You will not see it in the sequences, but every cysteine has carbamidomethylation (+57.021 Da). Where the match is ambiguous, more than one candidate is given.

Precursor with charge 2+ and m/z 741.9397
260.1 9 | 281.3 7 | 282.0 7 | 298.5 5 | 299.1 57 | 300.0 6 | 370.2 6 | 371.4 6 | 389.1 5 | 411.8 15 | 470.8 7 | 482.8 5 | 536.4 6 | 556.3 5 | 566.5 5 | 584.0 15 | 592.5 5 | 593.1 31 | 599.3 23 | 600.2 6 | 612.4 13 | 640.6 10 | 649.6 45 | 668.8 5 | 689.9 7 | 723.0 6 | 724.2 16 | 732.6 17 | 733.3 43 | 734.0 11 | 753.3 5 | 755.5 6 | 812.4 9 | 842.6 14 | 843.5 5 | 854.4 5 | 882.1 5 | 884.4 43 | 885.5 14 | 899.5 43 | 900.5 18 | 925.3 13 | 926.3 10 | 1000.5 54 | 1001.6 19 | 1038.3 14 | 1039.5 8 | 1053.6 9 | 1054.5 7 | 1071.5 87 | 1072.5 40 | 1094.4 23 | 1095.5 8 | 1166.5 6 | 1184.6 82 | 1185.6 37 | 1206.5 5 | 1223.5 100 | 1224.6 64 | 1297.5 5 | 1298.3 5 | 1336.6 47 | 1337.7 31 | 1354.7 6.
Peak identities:
ion	m/z
y2 +IK	260.1
y3 +E	389.1
y5 +PI	599.3
y6 +R	755.5
y7 +S	842.6
y8 +G	899.5
y9 +T	1000.5
y10 +A	1071.5
y10++	536.4
y11 +I	1184.6
y11++	593.1
y12 +I	1297.5
y12++	649.6
b3 +NAI	299.1
b9	884.4
b11 +PI	1094.4
b12 +E	1223.5
b12++	612.4
b13 +I	1336.6
y10-H2O	1053.6
y11-H2O	1166.5
b3-NH3	282.0
b12-NH3	1206.5
a6	556.3
b6 or y11-H2O++	584.0
precursor-H2O++	733.3
y5 M+1	600.2
y7 M+1	843.5
b9 M+1	885.5
y8 M+1	900.5
y9 M+1	1001.6
y10 M+1	1072.5
b11 M+1	1095.5
y11 M+1	1185.6
b12 M+1	1224.6
b13 M+1	1337.7
Best candidate: NAIIATGSRPIEIK (confident)
Chemical formula: C65H115N19O20
Matched intensity: 82%
Bonds covered: 11 of 13
Protein match: Dihydrolipoyl dehydrogenase (C8U37_101220, A0A2T5IRC5)
Residues: 143-156

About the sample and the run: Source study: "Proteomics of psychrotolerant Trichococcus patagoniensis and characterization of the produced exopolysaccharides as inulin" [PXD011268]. Species: Trichococcus patagoniensis. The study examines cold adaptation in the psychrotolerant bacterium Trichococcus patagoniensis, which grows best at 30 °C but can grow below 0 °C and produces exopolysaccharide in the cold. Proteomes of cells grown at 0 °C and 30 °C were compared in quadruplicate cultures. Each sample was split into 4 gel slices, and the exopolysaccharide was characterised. Recorded for this sample: strain: DSM 18806T; material: cells; treatment: growth at 0 °C; extract: French press lysate, in-gel tryptic digest; fraction: gel slice b. Protein digestion was performed with trypsin. Instrument: LTQ Orbitrap; fragmentation: CID. Expect fragment mass errors of up to 0.5 m/z.